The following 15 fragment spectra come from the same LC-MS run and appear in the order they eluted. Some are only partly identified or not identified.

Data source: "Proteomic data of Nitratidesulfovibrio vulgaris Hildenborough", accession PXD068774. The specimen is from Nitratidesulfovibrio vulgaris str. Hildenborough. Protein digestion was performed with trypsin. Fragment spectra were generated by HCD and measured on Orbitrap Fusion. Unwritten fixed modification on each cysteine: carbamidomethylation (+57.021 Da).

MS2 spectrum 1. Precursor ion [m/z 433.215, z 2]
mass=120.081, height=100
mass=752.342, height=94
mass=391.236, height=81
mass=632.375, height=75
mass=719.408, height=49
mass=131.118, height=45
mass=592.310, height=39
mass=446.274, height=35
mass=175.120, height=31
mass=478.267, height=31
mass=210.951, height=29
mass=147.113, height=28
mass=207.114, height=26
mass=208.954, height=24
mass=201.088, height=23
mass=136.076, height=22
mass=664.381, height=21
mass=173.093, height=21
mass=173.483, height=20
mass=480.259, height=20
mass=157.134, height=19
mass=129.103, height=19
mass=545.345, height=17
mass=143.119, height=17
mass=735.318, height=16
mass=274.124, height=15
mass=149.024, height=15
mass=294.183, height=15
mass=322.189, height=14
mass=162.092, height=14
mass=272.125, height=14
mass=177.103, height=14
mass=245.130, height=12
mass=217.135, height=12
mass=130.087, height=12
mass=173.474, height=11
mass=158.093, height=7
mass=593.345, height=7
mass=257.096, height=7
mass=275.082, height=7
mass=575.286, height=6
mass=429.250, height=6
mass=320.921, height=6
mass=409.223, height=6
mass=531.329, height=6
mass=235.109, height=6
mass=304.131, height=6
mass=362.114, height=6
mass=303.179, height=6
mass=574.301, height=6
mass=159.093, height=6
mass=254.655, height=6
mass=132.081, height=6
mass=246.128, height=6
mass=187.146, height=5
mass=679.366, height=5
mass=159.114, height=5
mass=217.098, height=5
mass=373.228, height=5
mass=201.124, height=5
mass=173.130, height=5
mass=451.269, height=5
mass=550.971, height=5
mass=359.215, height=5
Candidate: LCNSPFK (confidence 0.99)
Annotation: 120.081: immonium F; 752.342: y6; 391.236: y3; 592.310: y5; 478.267: y4; 147.113: y1; 129.103: y1-H2O; 735.318: y6-NH3; 274.124: b2; 294.183: y2; 130.087: y1-NH3; 575.286: y5-NH3; 362.114: int(CNS); 574.301: y5-H2O; 246.128: a2; 373.228: y3-H2O

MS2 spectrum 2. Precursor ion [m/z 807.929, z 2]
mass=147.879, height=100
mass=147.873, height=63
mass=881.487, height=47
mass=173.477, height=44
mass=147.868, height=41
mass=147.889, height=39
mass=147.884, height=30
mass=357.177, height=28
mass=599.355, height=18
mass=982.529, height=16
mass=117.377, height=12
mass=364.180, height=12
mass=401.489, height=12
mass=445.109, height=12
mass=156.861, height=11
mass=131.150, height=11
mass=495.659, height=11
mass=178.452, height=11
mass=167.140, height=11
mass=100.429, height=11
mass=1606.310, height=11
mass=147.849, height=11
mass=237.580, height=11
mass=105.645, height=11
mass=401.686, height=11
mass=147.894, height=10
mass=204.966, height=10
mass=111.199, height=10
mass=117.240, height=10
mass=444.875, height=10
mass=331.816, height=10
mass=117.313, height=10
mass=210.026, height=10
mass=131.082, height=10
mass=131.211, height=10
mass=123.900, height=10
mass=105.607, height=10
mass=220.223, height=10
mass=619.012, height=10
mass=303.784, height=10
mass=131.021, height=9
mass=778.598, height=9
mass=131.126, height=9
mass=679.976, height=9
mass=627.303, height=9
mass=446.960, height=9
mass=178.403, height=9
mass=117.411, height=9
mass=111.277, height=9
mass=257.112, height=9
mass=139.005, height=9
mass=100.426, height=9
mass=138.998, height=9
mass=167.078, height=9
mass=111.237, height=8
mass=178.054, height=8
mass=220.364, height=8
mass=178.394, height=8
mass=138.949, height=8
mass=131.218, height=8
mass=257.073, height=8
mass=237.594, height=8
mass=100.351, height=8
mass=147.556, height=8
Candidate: DLQIYTPGQPQGAVK (confidence 0.90)
Annotation: 881.487: y9; 357.177: b3; 599.355: y6; 982.529: y10

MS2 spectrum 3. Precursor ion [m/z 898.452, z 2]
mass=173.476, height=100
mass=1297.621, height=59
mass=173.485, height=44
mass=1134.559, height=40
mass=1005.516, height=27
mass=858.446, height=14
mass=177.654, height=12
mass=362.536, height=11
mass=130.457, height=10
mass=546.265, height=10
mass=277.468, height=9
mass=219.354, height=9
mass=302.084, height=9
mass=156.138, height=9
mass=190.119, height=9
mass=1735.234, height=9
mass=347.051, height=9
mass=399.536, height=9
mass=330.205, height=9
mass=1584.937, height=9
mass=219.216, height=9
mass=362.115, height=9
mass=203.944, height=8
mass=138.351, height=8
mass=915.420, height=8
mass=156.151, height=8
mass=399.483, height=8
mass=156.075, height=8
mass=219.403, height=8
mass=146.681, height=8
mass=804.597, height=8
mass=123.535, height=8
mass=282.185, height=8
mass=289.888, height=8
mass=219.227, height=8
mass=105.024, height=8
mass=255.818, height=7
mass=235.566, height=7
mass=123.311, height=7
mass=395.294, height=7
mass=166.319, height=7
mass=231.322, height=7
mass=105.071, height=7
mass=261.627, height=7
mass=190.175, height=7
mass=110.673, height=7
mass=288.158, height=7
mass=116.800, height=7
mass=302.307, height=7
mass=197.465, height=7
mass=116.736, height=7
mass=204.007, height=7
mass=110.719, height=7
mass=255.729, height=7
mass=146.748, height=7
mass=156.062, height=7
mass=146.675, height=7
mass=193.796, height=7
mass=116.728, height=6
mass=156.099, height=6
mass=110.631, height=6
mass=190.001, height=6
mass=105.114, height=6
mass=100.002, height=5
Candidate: VAQSLYEFQEQQGIR (confidence 0.90)
Annotation: 1297.621: y10; 1134.559: y9; 1005.516: y8; 858.446: y7

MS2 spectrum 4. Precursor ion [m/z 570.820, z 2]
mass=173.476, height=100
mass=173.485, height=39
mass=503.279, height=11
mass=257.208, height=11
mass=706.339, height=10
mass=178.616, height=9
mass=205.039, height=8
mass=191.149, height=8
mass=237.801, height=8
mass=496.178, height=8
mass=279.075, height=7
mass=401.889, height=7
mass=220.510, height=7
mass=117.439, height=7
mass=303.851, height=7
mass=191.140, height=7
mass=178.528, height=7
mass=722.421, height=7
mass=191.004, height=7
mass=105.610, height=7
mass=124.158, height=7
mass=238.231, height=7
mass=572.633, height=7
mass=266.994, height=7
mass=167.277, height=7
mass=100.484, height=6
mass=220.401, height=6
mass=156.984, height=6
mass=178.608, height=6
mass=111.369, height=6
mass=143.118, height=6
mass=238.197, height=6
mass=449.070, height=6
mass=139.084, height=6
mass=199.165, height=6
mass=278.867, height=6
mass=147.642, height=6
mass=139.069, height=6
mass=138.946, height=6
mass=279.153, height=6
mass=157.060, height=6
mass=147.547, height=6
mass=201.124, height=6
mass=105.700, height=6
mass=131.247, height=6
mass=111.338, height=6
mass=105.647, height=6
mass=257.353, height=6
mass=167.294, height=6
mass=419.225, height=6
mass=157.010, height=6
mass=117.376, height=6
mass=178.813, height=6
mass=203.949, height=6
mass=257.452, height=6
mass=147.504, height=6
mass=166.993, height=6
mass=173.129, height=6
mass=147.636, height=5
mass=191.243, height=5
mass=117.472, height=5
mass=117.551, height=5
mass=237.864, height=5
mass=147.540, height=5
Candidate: VTTGVM[+15.9949]YILK (confidence 0.60); alternatively something else (confidence 0.40)
Annotation: 201.124: b2; 173.129: a2

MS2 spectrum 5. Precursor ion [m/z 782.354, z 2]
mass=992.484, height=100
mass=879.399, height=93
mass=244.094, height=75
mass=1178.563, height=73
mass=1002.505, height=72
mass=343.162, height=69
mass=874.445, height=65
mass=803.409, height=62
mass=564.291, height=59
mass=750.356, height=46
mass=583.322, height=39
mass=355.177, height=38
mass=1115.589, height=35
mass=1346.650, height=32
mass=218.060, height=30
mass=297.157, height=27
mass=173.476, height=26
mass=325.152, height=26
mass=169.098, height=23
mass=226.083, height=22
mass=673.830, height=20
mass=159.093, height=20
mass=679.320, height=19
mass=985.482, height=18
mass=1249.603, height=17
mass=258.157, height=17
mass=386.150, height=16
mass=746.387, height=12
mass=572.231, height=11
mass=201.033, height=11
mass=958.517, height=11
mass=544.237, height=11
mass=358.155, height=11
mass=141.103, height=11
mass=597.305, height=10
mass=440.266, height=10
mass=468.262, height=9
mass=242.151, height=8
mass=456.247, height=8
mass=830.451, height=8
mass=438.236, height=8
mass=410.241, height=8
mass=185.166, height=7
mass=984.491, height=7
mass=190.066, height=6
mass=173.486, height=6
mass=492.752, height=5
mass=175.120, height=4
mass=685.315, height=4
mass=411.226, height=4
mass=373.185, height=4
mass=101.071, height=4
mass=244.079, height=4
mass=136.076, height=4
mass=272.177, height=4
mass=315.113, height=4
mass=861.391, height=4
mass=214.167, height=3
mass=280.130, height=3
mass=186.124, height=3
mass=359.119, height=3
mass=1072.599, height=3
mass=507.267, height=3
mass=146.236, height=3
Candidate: GCPAWLEADGANFR (confidence 0.99)
Annotation: 992.484: y9; 879.399: y8; 244.094: int(ADG); 1178.563: y10; 564.291: y5; 750.356: y7; 355.177: int(PAW); 1346.650: y12; 218.060: b2; 169.098: int(PA); 673.830: y12^2+; 159.093: immonium W; 679.320: y6; 1249.603: y11; 386.150: b4; 572.231: b5; 544.237: a5; 358.155: a4; 141.103: int(PA-CO); 597.305: int(PAWLE); 468.262: int(PAWL); 190.066: a2; 175.120: y1; 685.315: b6; 315.113: b3; 861.391: y8-H2O; 507.267: y4

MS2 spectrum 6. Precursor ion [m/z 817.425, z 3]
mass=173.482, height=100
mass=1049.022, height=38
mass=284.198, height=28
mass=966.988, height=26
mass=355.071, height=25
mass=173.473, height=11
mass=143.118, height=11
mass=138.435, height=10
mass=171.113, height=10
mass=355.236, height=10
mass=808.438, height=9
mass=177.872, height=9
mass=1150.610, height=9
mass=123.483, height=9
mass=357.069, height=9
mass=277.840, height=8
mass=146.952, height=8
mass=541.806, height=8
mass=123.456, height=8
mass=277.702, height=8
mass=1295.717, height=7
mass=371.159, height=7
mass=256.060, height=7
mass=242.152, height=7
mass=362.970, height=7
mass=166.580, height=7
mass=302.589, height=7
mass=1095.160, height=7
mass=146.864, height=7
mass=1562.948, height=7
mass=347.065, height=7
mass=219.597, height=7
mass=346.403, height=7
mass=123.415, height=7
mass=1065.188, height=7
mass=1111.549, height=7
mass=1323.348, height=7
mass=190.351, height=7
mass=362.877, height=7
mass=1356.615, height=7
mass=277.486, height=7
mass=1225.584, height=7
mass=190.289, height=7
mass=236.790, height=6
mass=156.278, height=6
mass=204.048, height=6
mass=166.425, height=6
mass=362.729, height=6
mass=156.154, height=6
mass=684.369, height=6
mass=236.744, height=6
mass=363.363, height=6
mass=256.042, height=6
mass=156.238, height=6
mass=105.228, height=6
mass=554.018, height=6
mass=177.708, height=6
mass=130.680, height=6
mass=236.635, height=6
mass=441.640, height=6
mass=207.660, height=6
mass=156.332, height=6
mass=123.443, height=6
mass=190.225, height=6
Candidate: AVIAYGTCATFGGVQAAKPNPTGAK (confidence 0.90)
Annotation: 284.198: b3; 966.988: y20^2+; 143.118: a2; 171.113: b2; 355.236: b4; 541.806: y11^2+; 1295.717: y14; 684.369: y7

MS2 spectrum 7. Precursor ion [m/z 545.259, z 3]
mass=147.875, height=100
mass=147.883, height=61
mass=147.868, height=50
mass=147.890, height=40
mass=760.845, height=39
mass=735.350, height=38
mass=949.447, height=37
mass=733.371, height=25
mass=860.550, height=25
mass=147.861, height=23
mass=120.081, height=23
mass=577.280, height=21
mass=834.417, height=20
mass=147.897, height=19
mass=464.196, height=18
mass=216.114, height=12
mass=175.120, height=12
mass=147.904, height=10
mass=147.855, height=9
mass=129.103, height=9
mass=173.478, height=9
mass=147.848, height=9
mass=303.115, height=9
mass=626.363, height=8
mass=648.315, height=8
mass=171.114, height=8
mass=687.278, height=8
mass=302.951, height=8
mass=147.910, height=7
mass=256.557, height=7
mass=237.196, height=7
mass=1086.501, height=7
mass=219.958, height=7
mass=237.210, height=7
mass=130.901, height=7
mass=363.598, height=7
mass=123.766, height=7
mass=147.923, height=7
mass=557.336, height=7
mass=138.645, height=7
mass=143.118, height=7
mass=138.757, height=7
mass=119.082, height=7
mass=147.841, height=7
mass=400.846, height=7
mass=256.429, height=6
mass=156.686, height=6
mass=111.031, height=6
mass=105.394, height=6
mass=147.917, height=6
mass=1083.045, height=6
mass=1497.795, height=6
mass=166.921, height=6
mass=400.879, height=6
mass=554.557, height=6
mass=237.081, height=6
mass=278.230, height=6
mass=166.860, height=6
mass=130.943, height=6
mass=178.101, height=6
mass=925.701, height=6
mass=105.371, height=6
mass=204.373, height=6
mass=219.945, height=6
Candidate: LGFTEHDVSALCER (confidence 0.99)
Annotation: 760.845: y13^2+; 735.350: y6; 949.447: y8; 120.081: immonium F; 577.280: y4; 834.417: y7; 464.196: y3; 175.120: y1; 648.315: y5; 171.114: b2; 1086.501: y9; 143.118: a2

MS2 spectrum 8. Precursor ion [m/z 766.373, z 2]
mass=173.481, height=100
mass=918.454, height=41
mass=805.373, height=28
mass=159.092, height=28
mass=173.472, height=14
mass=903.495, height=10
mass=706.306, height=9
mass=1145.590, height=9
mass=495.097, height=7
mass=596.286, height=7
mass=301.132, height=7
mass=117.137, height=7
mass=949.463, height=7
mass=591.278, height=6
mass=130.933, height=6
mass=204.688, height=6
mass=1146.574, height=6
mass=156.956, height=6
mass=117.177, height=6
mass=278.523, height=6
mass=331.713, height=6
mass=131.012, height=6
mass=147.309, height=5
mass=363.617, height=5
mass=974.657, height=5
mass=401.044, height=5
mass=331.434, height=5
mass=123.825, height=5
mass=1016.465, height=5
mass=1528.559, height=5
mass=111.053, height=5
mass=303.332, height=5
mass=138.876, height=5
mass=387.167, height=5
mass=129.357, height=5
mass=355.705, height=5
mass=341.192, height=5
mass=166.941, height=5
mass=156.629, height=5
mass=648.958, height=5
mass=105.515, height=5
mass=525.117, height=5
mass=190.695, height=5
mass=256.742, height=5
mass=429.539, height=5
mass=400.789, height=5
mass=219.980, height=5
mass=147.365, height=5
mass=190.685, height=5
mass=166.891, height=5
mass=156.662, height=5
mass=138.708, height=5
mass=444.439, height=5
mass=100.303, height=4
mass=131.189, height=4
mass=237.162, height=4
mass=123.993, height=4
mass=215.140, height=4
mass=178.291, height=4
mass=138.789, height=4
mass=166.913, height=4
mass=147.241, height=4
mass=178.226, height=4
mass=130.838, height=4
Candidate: EAWNLLVDEEASR (confidence 0.90)
Annotation: 918.454: y8; 805.373: y7; 159.092: immonium W; 706.306: y6; 1145.590: y10; 596.286: b5-H2O; 591.278: y5; 387.167: b3

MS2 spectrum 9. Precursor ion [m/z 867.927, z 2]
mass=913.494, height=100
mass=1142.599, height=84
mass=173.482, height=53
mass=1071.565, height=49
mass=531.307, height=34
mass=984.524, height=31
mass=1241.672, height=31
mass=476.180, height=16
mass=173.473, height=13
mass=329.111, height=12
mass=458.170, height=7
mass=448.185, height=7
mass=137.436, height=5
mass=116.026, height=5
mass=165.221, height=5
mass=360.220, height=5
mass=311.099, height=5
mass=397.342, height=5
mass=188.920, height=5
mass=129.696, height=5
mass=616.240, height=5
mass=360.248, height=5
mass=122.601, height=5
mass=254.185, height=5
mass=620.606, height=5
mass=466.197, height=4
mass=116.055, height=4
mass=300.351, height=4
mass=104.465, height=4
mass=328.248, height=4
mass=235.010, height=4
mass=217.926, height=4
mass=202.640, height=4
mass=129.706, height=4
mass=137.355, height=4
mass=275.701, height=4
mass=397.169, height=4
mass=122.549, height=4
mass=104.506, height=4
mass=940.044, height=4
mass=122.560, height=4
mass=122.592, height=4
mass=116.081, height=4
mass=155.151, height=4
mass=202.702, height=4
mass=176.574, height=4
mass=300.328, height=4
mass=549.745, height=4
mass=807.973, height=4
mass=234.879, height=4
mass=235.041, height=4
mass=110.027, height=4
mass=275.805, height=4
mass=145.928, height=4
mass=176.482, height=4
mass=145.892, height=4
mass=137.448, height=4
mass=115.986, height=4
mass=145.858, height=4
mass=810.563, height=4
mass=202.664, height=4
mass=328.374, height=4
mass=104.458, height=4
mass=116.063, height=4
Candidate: DGSSFVASAPVADWVAR (confidence 0.90)
Annotation: 913.494: y8; 1142.599: y11; 1071.565: y10; 531.307: y4; 984.524: y9; 1241.672: y12; 476.180: b5-H2O; 329.111: b4-H2O

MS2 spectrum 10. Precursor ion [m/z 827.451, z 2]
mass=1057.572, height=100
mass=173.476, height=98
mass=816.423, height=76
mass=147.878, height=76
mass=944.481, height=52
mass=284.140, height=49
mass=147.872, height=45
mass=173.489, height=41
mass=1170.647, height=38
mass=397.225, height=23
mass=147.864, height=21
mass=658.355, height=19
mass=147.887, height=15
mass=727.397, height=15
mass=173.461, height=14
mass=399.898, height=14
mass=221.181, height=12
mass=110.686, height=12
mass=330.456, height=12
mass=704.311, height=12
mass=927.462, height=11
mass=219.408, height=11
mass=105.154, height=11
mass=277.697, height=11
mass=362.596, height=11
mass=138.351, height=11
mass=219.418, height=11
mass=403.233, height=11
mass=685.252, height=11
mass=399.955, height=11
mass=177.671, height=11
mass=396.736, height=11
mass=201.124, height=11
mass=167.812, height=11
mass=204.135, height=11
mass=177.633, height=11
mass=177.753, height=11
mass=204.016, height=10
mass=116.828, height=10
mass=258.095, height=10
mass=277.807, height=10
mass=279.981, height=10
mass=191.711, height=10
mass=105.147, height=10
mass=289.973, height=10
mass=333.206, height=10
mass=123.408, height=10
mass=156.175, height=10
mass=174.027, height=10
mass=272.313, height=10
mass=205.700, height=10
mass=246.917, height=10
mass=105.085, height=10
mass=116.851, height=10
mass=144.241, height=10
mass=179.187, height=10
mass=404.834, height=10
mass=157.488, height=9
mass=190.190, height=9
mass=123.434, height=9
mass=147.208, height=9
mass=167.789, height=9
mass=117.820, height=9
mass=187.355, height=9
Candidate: LSPWILQGTPEASVR (confidence 0.90)
Annotation: 1057.572: y10; 816.423: y8; 944.481: y9; 1170.647: y11; 397.225: int(PWI); 658.355: y6; 727.397: y13^2+; 927.462: y9-NH3; 201.124: b2

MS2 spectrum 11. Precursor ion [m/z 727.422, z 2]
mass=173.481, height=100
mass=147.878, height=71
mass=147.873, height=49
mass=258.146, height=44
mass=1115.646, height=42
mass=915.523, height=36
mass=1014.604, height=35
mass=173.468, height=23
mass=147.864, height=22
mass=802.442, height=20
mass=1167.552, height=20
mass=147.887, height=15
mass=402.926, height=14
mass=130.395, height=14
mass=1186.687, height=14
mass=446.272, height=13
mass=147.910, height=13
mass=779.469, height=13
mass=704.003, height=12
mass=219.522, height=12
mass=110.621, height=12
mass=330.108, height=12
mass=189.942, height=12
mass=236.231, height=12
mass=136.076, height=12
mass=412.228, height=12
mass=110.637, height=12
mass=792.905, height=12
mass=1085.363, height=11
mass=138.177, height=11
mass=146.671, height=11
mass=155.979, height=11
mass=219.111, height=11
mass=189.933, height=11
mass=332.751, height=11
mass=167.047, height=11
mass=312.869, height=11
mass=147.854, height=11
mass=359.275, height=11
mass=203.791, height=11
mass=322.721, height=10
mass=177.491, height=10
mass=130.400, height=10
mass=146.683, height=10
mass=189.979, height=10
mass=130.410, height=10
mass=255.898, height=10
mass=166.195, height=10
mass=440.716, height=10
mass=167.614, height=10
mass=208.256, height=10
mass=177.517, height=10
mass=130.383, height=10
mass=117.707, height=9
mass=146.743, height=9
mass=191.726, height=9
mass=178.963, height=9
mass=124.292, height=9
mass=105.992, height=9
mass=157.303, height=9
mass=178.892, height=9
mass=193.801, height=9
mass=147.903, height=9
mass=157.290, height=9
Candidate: GPLATVLVQEGTLR (confidence 0.90)
Annotation: 1115.646: y10; 915.523: y8; 1014.604: y9; 802.442: y7; 1186.687: y11; 446.272: y4

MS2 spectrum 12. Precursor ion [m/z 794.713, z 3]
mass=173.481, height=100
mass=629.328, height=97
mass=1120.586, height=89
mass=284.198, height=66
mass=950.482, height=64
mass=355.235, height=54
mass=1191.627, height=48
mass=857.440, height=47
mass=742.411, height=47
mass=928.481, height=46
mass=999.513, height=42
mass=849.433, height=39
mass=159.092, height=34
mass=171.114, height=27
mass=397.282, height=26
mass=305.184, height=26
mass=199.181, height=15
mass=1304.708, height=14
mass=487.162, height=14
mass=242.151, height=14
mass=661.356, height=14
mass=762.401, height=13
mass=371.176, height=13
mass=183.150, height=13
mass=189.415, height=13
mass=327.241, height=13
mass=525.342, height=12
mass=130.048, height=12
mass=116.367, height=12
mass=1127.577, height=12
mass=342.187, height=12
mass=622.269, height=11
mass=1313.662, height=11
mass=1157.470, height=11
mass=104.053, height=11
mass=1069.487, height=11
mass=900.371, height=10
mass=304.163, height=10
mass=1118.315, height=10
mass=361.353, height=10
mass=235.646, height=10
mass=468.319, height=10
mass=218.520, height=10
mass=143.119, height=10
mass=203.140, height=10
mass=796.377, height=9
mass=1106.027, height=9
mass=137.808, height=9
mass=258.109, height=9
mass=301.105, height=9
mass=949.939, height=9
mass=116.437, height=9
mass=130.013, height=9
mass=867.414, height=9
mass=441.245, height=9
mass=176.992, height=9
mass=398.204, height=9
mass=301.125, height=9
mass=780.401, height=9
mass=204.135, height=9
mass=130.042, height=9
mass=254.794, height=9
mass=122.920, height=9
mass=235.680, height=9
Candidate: AAMPLPGCGDVWQAADIPVEER (confidence 0.90)
Annotation: 629.328: y5; 857.440: y7; 742.411: y6; 928.481: y8; 999.513: y9; 159.092: immonium W; 487.162: int(PGCGD); 371.176: b4; 1127.577: y10; 342.187: int(MPL); 1313.662: y11; 104.053: immonium M; 1069.487: b11; 304.163: y2; 258.109: int(AAD); 949.939: y17^2+
Looks chimeric with: GIILAGLTSTGADLTGK, charge 2, m/z 794.45; its peaks: 171.114: b2; 204.135: y2; 284.198: b3; 305.184: y3; 397.282: b4; 468.319: b5; 525.342: b6; 661.356: y7; 762.401: y8; 849.433: y9; 950.482: y10; 1120.586: y12; 1191.627: y13; 1304.708: y14

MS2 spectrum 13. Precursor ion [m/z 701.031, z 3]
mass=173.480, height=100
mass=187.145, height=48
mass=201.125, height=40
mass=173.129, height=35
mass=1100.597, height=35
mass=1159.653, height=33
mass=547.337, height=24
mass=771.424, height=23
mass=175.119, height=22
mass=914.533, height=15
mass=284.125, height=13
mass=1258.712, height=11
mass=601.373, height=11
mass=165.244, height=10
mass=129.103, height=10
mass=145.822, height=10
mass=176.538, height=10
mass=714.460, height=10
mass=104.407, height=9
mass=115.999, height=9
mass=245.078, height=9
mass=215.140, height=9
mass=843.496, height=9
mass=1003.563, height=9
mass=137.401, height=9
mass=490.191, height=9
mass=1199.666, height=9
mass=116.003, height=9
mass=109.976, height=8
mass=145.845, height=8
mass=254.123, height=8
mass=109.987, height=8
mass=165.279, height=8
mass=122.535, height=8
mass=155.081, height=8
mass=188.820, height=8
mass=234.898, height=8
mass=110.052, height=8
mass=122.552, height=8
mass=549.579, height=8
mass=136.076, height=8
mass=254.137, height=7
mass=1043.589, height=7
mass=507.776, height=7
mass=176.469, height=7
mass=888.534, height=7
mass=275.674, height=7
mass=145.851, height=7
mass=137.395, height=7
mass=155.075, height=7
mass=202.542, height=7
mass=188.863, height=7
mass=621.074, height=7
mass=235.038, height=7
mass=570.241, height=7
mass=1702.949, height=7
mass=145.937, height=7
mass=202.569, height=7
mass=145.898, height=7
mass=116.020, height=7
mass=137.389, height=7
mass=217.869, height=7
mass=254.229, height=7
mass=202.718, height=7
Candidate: TLDETPDAVGVDDILPFKR (confidence 0.90)
Annotation: 187.145: a2; 1159.653: y10; 547.337: y4; 771.424: y14^2+; 175.119: y1; 284.125: int(PDA); 1258.712: y11; 215.140: b2; 1003.563: y8; 888.534: y7
Looks chimeric with: SLVGEAEIIVVDR, charge 2, m/z 700.39; its peaks: 201.125: b2; 601.373: y5; 843.496: y7; 914.533: y8; 1100.597: y10; 1199.666: y11

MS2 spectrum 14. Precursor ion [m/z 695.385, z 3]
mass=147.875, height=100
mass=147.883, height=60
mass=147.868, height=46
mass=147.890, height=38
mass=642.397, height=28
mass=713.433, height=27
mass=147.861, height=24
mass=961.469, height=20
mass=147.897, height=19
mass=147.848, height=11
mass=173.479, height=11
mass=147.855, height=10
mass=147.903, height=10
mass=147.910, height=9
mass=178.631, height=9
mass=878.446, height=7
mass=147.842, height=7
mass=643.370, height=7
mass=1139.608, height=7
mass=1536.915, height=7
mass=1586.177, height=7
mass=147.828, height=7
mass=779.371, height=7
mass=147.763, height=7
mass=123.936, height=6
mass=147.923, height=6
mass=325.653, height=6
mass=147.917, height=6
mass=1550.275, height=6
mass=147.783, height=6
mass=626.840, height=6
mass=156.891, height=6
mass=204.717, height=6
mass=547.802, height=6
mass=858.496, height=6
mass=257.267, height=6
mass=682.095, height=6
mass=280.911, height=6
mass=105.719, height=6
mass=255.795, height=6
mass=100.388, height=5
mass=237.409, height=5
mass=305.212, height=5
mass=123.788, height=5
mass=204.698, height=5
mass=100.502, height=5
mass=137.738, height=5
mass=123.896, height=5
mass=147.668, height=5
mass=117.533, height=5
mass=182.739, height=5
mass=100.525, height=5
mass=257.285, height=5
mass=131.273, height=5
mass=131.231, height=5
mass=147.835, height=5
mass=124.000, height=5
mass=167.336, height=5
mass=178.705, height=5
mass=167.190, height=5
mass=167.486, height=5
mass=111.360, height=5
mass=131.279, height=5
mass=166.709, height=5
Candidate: KSESGMIIDPVTIAPGLTVR (confidence 0.60); alternatively something else (confidence 0.40)
Annotation: 642.397: y6; 713.433: y7; 961.469: b9

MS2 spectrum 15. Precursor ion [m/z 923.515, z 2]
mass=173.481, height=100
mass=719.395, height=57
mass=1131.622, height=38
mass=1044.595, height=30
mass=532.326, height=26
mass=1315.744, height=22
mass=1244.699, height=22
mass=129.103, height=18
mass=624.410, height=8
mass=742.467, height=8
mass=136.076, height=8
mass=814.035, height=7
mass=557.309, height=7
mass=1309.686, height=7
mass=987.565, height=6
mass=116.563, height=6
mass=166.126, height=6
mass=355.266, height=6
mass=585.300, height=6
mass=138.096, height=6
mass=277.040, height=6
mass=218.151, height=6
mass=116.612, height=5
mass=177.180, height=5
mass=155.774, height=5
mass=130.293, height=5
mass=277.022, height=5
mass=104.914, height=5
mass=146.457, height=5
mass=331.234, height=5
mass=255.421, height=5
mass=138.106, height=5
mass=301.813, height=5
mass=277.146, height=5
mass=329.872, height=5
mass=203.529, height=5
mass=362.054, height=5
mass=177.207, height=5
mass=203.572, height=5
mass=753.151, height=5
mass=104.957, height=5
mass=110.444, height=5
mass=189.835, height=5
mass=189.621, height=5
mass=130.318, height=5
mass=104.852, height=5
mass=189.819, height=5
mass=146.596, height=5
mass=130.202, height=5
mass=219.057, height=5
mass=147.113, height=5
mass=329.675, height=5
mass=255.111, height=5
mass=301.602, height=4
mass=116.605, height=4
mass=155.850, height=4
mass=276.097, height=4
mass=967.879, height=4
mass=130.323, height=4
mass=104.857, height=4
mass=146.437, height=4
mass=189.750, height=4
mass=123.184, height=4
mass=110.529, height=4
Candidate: GVFNLALSGGSTPIPLFR (confidence 0.90)
Annotation: 1131.622: y11; 1044.595: y10; 532.326: y4; 1315.744: y13; 1244.699: y12; 129.103: a2; 742.467: y6; 557.309: y11-H2O^2+; 987.565: y9; 585.300: b6-NH3